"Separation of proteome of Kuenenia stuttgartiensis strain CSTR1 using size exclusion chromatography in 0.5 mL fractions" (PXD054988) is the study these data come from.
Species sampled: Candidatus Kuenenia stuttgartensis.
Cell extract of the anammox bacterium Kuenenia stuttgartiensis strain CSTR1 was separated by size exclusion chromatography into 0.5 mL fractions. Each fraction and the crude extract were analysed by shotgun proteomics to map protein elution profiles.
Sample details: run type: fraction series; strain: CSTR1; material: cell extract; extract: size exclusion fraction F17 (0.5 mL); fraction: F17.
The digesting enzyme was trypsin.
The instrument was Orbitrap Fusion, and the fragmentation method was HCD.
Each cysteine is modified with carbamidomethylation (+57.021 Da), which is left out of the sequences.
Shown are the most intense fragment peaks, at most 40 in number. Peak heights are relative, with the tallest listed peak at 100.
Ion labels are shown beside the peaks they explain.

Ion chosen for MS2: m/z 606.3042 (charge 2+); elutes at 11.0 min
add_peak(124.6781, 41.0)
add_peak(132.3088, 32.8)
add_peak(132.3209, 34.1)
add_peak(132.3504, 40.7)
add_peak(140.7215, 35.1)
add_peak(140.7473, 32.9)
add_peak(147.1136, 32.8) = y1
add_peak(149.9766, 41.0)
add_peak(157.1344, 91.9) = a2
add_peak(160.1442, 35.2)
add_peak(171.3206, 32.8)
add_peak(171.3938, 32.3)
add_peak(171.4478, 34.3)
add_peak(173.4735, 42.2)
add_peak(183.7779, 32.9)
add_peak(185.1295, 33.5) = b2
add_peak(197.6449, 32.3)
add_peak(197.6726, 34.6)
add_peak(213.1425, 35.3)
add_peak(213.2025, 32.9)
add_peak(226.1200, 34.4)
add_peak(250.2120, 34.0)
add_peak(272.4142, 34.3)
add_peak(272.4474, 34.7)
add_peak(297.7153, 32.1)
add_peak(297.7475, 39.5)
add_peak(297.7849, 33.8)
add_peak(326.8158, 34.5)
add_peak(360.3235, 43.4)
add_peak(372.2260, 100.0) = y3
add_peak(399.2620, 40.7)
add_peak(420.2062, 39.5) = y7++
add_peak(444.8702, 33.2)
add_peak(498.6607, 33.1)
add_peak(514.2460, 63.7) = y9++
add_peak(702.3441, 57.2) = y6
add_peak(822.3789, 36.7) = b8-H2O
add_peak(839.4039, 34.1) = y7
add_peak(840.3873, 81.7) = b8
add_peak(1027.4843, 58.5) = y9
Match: ALSTHNSEPQK - 99%
Elemental formula: C50H82N16O19; Calculated mass: 1210.5942 Da; Precursor mass error: -0.3 ppm; Share of listed intensity explained: 38%; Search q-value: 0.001; Neutral mass: 1210.594 Da